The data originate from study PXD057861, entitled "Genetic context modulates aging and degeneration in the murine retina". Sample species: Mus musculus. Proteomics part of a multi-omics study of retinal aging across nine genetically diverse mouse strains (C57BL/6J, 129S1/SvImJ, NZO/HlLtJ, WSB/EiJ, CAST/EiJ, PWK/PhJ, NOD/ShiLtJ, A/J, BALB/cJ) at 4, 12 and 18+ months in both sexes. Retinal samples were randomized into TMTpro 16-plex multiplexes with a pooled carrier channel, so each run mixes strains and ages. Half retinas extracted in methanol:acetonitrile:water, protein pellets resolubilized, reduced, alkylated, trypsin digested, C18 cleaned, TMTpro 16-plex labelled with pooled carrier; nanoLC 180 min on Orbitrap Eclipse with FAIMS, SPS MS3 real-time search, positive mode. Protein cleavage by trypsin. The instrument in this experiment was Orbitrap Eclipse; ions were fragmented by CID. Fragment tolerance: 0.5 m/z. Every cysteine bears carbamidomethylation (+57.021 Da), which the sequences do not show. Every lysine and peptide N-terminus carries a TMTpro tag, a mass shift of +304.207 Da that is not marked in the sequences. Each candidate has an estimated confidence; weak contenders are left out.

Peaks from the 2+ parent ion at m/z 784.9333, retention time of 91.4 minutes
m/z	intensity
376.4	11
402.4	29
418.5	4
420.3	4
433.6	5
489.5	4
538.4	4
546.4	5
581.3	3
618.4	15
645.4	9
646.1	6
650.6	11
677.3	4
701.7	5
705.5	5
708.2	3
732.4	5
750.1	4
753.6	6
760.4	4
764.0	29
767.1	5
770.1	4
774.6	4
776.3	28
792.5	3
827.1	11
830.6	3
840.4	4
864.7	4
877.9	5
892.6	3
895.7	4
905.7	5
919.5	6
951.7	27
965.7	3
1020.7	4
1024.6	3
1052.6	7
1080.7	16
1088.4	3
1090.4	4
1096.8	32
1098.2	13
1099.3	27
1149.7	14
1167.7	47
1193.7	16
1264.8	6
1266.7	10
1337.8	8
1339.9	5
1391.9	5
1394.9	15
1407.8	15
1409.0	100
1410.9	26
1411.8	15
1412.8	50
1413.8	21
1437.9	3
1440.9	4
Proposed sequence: ALESSLFDVQR
Conf.: near certain, 99%
Modified residues: only the fixed ones | Precursor mass error: -0.6 ppm | Matched intensity: 35% | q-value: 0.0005 | Source protein: Rootletin (Crocc, Q8CJ40) | Residues: 909-919 | Taxon: Mus musculus | Peptide ends: one end was not made by the enzyme | Order not fixed by the main ion series: none
Annotated peaks:
ion	m/z
b8	1167.7
y3	402.4
precursor-H2O++	776.3
y8	951.7
y9	1080.7
y10	1193.7
b3	618.4
b10	1394.9
b8-H2O	1149.7
b1	376.4
b9	1266.7
b7	1052.6
b6	905.7
b4	705.5
y7	864.7
b2	489.5
y6-NH3	760.4
b5-H2O	774.6
b5	792.5